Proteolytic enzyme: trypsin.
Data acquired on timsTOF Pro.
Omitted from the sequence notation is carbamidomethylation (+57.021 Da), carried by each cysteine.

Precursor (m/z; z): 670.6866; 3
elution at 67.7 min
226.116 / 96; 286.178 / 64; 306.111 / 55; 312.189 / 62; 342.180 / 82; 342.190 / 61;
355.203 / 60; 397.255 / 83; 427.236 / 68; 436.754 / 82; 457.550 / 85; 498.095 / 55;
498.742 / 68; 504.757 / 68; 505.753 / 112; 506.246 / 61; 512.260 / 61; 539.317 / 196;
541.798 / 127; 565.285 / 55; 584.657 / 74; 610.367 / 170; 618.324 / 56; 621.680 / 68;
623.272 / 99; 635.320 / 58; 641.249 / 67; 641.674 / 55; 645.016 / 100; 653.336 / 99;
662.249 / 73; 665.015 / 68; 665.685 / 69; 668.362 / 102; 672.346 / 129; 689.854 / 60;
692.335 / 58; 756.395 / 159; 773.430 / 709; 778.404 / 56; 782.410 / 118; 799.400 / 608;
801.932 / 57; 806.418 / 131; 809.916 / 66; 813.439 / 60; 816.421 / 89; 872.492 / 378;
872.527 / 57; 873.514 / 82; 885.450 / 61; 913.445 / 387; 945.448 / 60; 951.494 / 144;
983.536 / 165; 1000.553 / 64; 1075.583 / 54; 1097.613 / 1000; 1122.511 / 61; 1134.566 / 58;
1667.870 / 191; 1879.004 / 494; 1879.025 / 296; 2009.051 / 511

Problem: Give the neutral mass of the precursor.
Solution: Result 2009.038 Da; calc: (m/z − 1.00728) × 3.

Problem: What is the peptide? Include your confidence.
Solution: MPLTNLENPQVYNVIHK
Confidence: near certain, 99%

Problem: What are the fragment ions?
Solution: 226.12 (int(PQ)), 312.19 (int(PLT)), 342.18 (b3), 397.26 (y3), 436.75 (y7^2+), 539.32 (int(PLTNL)), 610.37 (y5), 653.34 (b6-NH3), 665.02 (precursor-NH3^3+), 668.36 (int(PLTNLE)), 756.40 (y6-NH3), 773.43 (y6), 799.40 (b7), 872.49 (y7), 885.45 (a8), 913.45 (b8), 983.54 (y8-NH3), 1000.55 (y8), 1097.61 (y9), 1879.00 (y16)

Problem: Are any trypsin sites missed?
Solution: No missed cleavages.

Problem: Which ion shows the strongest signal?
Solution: That peak, m/z 1097.613, is y9: the last 9 residues (PQVYNVIHK), charge 1+.